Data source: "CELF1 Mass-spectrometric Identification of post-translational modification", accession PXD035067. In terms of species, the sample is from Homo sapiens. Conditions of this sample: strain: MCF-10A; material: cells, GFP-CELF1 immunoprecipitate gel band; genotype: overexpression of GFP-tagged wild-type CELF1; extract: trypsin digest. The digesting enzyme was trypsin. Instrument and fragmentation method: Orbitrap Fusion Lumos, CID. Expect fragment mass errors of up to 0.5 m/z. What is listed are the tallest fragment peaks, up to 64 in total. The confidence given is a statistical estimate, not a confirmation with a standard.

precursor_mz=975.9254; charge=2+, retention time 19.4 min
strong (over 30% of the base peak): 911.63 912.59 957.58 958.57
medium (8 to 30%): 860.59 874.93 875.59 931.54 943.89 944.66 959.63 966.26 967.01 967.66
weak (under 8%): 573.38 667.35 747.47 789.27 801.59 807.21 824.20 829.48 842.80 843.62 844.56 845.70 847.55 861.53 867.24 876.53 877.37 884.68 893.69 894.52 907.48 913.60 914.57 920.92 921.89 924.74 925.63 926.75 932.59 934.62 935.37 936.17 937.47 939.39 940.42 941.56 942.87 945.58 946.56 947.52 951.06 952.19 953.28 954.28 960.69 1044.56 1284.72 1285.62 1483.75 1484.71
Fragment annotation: 573.38 (y5), 667.35 (b6), 747.47 (y7), 874.93 (y16++), 907.48 (y9), 931.54 (y17-H2O++), 1044.56 (b9), 1483.75 (y14), 1484.71 (y14 13C)
Proposed sequence: AMHQAQTM[Oxidation]EGCSSPMVVK
Confidence: 65%
Other contenders: n/a